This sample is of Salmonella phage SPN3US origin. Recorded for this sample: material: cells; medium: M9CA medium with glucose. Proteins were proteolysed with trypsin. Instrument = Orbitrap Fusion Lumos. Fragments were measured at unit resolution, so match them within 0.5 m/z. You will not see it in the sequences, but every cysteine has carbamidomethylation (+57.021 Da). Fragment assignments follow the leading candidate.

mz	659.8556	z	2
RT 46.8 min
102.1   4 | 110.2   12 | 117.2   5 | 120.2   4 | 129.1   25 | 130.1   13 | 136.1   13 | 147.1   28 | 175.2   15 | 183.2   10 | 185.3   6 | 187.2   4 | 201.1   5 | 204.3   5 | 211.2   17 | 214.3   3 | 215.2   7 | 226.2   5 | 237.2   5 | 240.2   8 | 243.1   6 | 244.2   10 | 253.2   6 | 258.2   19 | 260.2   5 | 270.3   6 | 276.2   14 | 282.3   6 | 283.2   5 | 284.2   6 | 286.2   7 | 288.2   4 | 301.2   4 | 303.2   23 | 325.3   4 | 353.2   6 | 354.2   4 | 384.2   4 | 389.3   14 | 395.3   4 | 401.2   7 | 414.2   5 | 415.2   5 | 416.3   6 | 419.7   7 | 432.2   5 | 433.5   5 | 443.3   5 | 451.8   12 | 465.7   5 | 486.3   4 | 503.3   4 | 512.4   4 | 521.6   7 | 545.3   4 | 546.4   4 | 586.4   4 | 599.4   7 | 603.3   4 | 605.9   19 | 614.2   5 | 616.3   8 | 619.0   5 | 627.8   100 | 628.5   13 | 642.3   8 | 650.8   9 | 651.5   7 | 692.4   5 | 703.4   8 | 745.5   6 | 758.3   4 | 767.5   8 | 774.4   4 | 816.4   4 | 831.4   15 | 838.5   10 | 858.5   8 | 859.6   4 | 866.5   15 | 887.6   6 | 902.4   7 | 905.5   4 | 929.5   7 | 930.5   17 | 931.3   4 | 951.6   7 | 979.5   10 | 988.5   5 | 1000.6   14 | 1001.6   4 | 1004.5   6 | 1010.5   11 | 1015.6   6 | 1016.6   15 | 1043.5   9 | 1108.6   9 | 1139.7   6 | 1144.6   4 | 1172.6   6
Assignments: y1 147.1, y1-H2O 129.1, y2-H2O 258.2, b8 930.5, b7 831.4, y2 276.2, y3 389.3, y8-H2O^2 451.8, prec-H2O^2 650.8, b9 1043.5, b2-NH3 253.2, b2 270.3, a9 1015.6, b10 1172.6, y6 692.4, b6 774.4, b8 iso1 931.3, y5 545.3, b4 512.4, a10 1144.6
Proposed peptide: LRELDM[+15.9949]GVLEK
P(correct): 0.99
Mods: oxidation on M6
Formula: C56H99N15O19S
Theoretical neutral mass: 1317.6962 Da
Share of listed intensity explained: 24%
Bond coverage: 8 of 10
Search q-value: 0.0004